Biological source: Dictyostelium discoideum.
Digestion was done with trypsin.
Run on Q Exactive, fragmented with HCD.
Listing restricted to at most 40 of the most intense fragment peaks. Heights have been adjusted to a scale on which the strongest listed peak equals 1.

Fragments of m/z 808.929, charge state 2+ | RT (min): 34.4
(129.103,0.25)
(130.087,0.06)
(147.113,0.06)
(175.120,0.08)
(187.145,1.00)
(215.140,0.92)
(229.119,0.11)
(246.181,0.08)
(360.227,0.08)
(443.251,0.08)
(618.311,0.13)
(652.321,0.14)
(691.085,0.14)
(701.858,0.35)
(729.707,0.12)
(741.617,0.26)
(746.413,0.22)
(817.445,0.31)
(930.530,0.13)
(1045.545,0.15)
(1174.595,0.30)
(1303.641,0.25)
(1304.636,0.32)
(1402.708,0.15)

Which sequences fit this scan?
TLVEEDLAKEENVK
Match confidence: very high
Alternative assignments: none close

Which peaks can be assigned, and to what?
129.103: y1-H2O, 130.087: y1-NH3, 147.113: y1, 187.145: a2, 215.140: b2, 229.119: internal VE, 246.181: y2, 360.227: y3, 443.251: b4, 618.311: y5, 652.321: y11 2+, 701.858: y12 2+, 746.413: y6, 817.445: y7, 930.530: y8, 1174.595: y10, 1303.641: y11, 1304.636: y11 M+1, 1402.708: y12